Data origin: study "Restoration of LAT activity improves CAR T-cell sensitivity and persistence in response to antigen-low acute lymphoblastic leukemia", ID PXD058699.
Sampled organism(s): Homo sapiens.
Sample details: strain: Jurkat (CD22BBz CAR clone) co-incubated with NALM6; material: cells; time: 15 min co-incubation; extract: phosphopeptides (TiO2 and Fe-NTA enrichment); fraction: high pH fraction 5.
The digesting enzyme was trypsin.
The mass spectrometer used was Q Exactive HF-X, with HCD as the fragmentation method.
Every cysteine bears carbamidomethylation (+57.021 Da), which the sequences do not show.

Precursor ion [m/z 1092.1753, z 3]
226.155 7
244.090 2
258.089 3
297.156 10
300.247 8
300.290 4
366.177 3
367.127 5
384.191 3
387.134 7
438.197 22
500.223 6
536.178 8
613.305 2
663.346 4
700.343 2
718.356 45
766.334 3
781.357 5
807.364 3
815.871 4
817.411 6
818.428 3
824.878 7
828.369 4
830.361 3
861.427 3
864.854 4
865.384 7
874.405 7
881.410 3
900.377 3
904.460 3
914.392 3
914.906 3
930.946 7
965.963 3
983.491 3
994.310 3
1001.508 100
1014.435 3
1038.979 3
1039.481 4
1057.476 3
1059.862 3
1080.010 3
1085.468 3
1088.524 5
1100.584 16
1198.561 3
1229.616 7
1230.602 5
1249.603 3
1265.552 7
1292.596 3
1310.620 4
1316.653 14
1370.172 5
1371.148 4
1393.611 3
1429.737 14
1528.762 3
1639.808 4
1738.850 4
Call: VS[Phospho]GPDPKPGSNCSPAQSVLSEVPSVPTNGMAK
How sure: good
Modified residues: phosphorylation on S2; Formula: C134H221N38O51PS2; Calculated mass: 3273.5047 Da; Intensity explained: 72%; Cleavages seen: 11 of 31; Protein's organism: Homo sapiens; Neutral mass: 3273.504 Da
Ions assigned:
| m/z | ion |
|---|---|
| 1001.508 | y10 |
| 718.356 | y7 |
| 438.197 | b5-H3PO4 |
| 1100.584 | y11 |
| 1429.737 | y14 |
| 1316.653 | y13 |
| 297.156 | int PAQ |
| 536.178 | b5 |
| 824.878 | b17-H3PO4(2+) |
| 1229.616 | y12 |
| 874.405 | b18-H3PO4(2+) |
| 226.155 | int PK |
| 1265.552 | b13-H3PO4 |
| 930.946 | b19-H3PO4(2+) |
| 817.411 | y8 |
| 1370.172 | y27(2+) |
| 781.357 | b16-H3PO4(2+) |
| 1088.524 | b22-H3PO4(2+) |
| 663.346 | b7-H3PO4 |
| 1039.481 | b21-H3PO4(2+) 13C |
| 864.854 | b17-H2O(2+) |
| 384.191 | int SPAQ |
| 983.491 | y10-H2O |
| 1080.010 | y21(2+) |
| 1014.435 | b20-H2O(2+) |
| 904.460 | y9 |
| 914.392 | b18-H2O(2+) |
| 1038.979 | b21-H3PO4(2+) |
| 830.361 | b16(2+) |
| 700.343 | y7-H2O |